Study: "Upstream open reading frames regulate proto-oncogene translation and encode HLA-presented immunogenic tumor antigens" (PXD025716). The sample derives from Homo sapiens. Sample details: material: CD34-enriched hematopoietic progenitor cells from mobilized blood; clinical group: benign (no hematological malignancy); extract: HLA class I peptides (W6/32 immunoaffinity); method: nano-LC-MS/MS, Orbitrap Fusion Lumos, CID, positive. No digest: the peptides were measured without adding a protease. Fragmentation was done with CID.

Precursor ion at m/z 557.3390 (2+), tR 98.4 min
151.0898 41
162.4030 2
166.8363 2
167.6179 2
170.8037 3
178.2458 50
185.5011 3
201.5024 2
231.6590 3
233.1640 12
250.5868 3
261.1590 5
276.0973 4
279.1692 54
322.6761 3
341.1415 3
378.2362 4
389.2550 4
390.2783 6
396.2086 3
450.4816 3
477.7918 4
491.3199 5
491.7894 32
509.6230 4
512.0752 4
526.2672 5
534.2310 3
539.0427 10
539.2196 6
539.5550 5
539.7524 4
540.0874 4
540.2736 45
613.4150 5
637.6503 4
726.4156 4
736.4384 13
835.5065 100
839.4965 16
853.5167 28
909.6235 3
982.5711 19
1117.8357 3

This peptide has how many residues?
It contains 9 residues.

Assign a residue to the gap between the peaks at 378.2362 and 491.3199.
The interval measures 113.0837 and matches leucine or isoleucine (L/I), residue mass 113.0841.

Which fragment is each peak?
279.1692 → y2 +FI
378.2362 → y3 +V
491.3199 → y4 +L
853.5167 → y7 +KSF
261.1590 → b2 +FI
389.2550 → b3 +K
736.4384 → b6 +SFL
835.5065 → b7 +V
982.5711 → b8 +F
491.7894 → b8^2
233.1640 → a2

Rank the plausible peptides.
FIKSFLVFI
Conf.: 0.99

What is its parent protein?
Exportin-2 (CSE1L, P55060), residues 786 to 794.

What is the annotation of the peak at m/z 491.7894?
What appears at m/z 491.7894 is b8^2, namely the first 8 residues (FIKSFLVF), charge 2+.

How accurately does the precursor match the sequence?
Calculation gives m/z 557.3390, hence an error of 0.0 ppm.

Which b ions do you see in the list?
b2, b3, b6, b7 and b8.